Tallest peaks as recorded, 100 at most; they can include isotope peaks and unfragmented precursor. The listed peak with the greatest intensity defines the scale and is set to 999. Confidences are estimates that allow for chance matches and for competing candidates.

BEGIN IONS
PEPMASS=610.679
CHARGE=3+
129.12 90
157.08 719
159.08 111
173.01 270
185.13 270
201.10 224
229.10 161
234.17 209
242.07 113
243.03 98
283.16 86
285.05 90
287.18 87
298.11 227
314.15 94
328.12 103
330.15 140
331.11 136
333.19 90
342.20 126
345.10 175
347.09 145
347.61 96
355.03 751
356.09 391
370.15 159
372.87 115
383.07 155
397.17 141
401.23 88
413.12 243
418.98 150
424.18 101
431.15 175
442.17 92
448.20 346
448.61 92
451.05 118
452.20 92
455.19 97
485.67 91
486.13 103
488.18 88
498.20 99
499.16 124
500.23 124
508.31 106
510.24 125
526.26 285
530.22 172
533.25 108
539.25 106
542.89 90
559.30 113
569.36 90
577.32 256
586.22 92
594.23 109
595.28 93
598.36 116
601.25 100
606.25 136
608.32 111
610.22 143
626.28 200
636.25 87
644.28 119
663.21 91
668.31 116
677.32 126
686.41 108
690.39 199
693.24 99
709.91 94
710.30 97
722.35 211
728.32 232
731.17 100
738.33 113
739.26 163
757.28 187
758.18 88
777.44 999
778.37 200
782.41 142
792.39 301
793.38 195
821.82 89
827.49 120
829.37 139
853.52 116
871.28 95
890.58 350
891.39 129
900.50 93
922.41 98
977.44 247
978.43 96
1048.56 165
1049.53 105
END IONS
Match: ALLDLQQASISLETLSK 99%
PTMs: none | Elemental formula: C80H140N20O28 | Calculated mass: 1829.0146 Da | Matched intensity: 32% | Bond coverage: 11 of 16 | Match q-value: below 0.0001 | Protein match: Spermatogenesis-associated protein 20-like TRX domain-containing protein (Tery_0863, Q117Q5) | Organism: Trichodesmium erythraeum | Precursor neutral mass: 1829.015 Da | Order not shown by the fragments: A1-L2, D4-L5, T14-L15, S16-K17
What each peak is: y_1-H2O at 129.12 | a_2 at 157.08 | b_2 at 185.13 | y_2 at 234.17 | b_3 at 298.11 | y_3-NH3 at 330.15 | y_4 at 448.20 | b_5-H2O at 508.31 | b_5 at 526.26 | y_5-H2O at 559.30 | y_5 at 577.32 | y_6 at 690.39 | y_7 at 777.44 | y_7 13C at 778.37 | b_7 at 782.41 | b_8 at 853.52 | y_8 at 890.58 | y_8 13C at 891.39 | y_10 at 1048.56 | y_10 13C at 1049.53

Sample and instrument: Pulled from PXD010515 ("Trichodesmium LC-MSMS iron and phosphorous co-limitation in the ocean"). Origin (species): Trichodesmium erythraeum IMS101. Protease for the digest: trypsin. The peptides were measured on Orbitrap Fusion. Fragments were measured at unit resolution, so match them within 0.5 m/z.